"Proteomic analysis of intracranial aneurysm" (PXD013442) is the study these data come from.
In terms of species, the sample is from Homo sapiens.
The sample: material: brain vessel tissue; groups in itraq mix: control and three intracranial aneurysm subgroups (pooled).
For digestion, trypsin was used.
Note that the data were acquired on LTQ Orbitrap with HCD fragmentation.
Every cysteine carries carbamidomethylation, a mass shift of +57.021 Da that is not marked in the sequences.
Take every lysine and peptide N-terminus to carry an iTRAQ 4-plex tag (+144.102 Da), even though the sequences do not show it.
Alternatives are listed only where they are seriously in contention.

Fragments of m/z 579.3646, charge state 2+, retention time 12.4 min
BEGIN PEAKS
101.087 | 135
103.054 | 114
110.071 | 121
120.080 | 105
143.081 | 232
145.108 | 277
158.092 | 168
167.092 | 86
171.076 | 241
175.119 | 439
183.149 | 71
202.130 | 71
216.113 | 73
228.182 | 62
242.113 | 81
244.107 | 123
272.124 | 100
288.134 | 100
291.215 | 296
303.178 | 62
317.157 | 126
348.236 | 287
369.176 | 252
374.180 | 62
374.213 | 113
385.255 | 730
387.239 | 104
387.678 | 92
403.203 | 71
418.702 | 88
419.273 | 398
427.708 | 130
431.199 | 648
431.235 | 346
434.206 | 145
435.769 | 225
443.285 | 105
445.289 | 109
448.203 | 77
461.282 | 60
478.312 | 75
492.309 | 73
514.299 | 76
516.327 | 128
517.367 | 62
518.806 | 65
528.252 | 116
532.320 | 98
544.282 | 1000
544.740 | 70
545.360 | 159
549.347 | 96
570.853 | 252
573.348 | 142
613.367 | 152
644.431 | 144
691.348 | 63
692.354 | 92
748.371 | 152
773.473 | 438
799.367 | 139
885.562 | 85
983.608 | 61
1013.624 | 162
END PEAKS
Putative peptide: QKVEPLR
Posterior probability: 99%
Next best: nothing close
Mods: only the fixed ones
Elemental formula: C46[13C]6H92N14[15N]2O13
Precursor mass error: -2.2 ppm
Backbone bonds with an ion: 6 of 6
Source protein: Apolipoprotein A-I (APOA1, P02647)
Residues: 141-147
Precursor neutral mass: 1156.715 Da
Annotated peaks: 385.26 y3; 175.12 y1; 773.47 b4; 145.11 intact tag; 570.85 parent-NH3++; 435.77 b5++; 158.09 y1-NH3; 545.36 b2; 613.37 y5; 644.43 b3; 443.29 y6++; 387.24 b4++; 885.56 y6; 514.30 y4; 492.31 b6++; 517.37 a2; 983.61 b6